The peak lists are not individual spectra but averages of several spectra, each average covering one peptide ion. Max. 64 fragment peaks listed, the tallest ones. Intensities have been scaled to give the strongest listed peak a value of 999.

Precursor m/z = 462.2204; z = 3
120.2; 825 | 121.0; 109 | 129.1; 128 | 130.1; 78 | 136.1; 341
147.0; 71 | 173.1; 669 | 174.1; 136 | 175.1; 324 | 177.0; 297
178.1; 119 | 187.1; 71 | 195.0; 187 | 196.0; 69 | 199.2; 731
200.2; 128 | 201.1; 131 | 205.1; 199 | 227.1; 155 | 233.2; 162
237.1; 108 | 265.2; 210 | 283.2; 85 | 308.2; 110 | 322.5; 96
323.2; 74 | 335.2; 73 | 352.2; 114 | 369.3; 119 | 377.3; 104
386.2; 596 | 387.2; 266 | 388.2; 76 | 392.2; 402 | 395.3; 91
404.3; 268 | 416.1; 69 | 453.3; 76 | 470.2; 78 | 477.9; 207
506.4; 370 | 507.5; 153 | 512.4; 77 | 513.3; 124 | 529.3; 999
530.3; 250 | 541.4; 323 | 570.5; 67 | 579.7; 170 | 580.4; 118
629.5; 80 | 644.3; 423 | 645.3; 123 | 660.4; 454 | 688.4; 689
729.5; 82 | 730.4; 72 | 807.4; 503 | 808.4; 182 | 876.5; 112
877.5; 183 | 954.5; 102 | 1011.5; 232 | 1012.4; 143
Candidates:
* LLFGFYDHGC(+57.02)R | 0.99
Modifications: carbamidomethylation on C10; Theoretical neutral mass: 1383.6394 Da; Matched intensity: 51%
Annotation:
120.2; 825 = imm. F | 121.0; 109 = n/a | 129.1; 128 = n/a | 130.1; 78 = n/a | 136.1; 341 = imm. Y
147.0; 71 = n/a | 173.1; 669 = n/a | 174.1; 136 = n/a | 175.1; 324 = y1 | 177.0; 297 = n/a
178.1; 119 = n/a | 187.1; 71 = n/a | 195.0; 187 = n/a | 196.0; 69 = n/a | 199.2; 731 = a2
200.2; 128 = n/a | 201.1; 131 = n/a | 205.1; 199 = n/a | 227.1; 155 = b2 | 233.2; 162 = n/a
237.1; 108 = n/a | 265.2; 210 = y4(2+) | 283.2; 85 = n/a | 308.2; 110 = n/a | 322.5; 96 = n/a
323.2; 74 = n/a | 335.2; 73 = y2 | 352.2; 114 = n/a | 369.3; 119 = n/a | 377.3; 104 = n/a
386.2; 596 = n/a | 387.2; 266 = n/a | 388.2; 76 = n/a | 392.2; 402 = y3 | 395.3; 91 = y6-H2O(2+)
404.3; 268 = y6(2+) | 416.1; 69 = n/a | 453.3; 76 = n/a | 470.2; 78 = n/a | 477.9; 207 = y7(2+)
506.4; 370 = y8(2+) | 507.5; 153 = n/a | 512.4; 77 = y4-NH3 | 513.3; 124 = n/a | 529.3; 999 = y4
530.3; 250 = y4 M+1 | 541.4; 323 = n/a | 570.5; 67 = n/a | 579.7; 170 = y9(2+) | 580.4; 118 = n/a
629.5; 80 = n/a | 644.3; 423 = y5 | 645.3; 123 = y5 M+1 | 660.4; 454 = n/a | 688.4; 689 = n/a
729.5; 82 = n/a | 730.4; 72 = n/a | 807.4; 503 = y6 | 808.4; 182 = y6 M+1 | 876.5; 112 = n/a
877.5; 183 = n/a | 954.5; 102 = y7 | 1011.5; 232 = y8 | 1012.4; 143 = y8 M+1

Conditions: The sample material stems from Zea mays. MS2 fragmentation method: HCD. Fragment tolerance: 0.5 m/z.